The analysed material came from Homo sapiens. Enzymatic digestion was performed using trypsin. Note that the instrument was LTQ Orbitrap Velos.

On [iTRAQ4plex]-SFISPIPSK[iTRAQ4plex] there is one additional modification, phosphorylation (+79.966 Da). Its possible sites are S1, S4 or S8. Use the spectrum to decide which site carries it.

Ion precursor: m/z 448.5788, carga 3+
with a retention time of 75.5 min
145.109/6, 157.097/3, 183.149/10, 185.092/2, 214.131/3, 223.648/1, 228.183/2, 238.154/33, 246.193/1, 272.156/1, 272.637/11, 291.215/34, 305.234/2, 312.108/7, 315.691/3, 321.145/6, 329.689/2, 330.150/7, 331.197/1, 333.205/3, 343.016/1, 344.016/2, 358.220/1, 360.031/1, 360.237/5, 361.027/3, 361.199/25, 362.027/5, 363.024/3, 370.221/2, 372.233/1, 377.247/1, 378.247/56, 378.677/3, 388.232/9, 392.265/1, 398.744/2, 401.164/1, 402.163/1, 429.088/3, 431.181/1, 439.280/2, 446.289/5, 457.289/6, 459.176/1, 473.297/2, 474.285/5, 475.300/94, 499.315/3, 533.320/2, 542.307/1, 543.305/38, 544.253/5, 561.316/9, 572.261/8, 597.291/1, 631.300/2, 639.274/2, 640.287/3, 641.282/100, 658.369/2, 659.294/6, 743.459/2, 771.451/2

With the modification at S1, the peptide reads [iTRAQ4plex]-S[Phospho]FISPIPSK[iTRAQ4plex]. The ion evidence from b_1 at 312.108, b_2 at 459.176 and b_3 at 572.261 matches a modified S1 and not a modification on S4. Judged by y_3^2+ at 238.154, y_2 at 378.247 and y_3 at 475.300, the fit is to S1 and not to S8.

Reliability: 0.99
Ions assigned:
  145.109 intact tag
  157.097 internal-SP-CO
  185.092 internal-SP
  238.154 y_3^2+
  291.215 y_1
  312.108 b_1
  360.237 y_2-H2O
  361.199 b_2-H3PO4
  378.247 y_2
  431.181 a_2
  457.289 y_3-H2O
  459.176 b_2
  474.285 b_3-H3PO4
  475.300 y_3
  561.316 b_4-H3PO4
  572.261 b_3
  631.300 a_4
  641.282 b_4-H2O
  658.369 b_5-H3PO4
  659.294 b_4
  771.451 b_6-H3PO4